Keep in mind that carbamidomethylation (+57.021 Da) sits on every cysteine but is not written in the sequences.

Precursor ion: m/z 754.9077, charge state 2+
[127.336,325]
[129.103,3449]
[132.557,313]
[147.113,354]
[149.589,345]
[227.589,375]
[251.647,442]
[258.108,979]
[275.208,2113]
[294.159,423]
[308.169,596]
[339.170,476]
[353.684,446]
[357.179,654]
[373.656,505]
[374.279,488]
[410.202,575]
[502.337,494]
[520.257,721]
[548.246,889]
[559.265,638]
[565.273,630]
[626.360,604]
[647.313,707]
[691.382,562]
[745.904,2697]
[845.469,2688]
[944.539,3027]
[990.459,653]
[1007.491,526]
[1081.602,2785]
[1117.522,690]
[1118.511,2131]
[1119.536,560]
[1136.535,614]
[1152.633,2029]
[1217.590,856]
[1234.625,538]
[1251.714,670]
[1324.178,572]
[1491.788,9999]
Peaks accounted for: {"y1 +K": 147.113, "y2 +K": 275.208, "y3 +V": 374.279, "y4 +Q": 502.337, "y7 +VED": 845.469, "y8 +V": 944.539, "y9 +H": 1081.602, "y10 +A": 1152.633, "y11 +V": 1251.714, "y11++": 626.360, "b2 +QE": 258.108, "b3 +V": 357.179, "b5 +AH": 565.273, "b9": 1007.491, "b11 +QV": 1234.625, "y1-H2O": 129.103, "b3-H2O": 339.170, "b4-H2O": 410.202, "b5-NH3": 548.246, "b6-NH3": 647.313, "b9-NH3": 990.459, "b10-H2O": 1117.522, "b10-NH3": 1118.511, "b10-H2O++": 559.265, "b11-NH3": 1217.590, "precursor-H2O++": 745.904}
Best match: QEVAHVVEDQVKK (99%)
PTMs: none
Formula: C65H109N19O22
Calculated monoisotopic mass: 1507.7995 Da
Matched intensity: 66%
Bond coverage: 9 of 12
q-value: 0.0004
Observed mass: 1507.801 Da
Peptide ends: one end was not made by the enzyme

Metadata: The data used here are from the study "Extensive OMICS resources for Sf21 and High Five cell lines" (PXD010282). The study's record names Spodoptera frugiperda and Trichoplusia ni. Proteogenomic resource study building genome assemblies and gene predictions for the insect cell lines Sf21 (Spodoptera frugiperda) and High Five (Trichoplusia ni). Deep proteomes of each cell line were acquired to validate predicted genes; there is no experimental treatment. Sample details: strain: High Five; material: cells; extract: tryptic peptides, high pH reversed-phase prefractionated; method: MaxQuant Andromeda peak list, HCD FTMS. Digestion of the proteins employed trypsin. Processing: isotope clusters collapsed and converted to charge 1; other peaks left as measured.